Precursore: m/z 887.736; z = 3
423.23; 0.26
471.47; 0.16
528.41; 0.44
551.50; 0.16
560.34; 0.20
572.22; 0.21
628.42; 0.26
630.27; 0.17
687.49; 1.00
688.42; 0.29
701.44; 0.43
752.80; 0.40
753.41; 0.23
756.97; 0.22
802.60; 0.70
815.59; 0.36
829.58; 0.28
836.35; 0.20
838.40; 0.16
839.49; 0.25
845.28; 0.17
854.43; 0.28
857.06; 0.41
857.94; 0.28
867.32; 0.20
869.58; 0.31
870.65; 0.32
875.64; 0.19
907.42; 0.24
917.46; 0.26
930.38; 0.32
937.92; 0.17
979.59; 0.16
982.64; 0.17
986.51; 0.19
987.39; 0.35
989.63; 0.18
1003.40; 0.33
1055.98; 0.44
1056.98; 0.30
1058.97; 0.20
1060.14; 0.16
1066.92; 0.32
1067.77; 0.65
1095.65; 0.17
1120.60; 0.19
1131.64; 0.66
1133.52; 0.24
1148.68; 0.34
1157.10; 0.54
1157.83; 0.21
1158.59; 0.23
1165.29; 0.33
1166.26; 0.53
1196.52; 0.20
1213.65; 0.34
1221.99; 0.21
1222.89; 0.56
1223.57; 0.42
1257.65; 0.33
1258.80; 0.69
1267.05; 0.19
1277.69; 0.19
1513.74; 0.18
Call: VNK(cm)EC(cam)C(cam)HGDLLEC(cam)ADDRAELAK - speculative, 35%
Fragment matches:
687.49,y6
688.42,y6 M+1
752.80,y13++
802.60,y7
815.59,b20+++
838.40,y15++
839.49,b21+++
907.42,y16++
917.46,y8
930.38,b15++
986.51,b7
987.39,y17++
1066.92,y18++
1131.64,y19++
1148.68,y10
1158.59,b9
1166.26,b19++
1222.89,b20++
1277.69,y11
1513.74,b12

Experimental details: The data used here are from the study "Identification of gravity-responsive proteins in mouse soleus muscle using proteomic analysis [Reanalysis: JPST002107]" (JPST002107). The material is from Mus musculus. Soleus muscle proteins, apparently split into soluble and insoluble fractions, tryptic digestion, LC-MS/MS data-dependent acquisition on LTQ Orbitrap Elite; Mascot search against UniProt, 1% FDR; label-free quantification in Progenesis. The peptides come from proteins digested with trypsin. How were the spectra acquired? On LTQ Orbitrap Elite, using CID. Expect fragment mass errors of up to 0.5 m/z.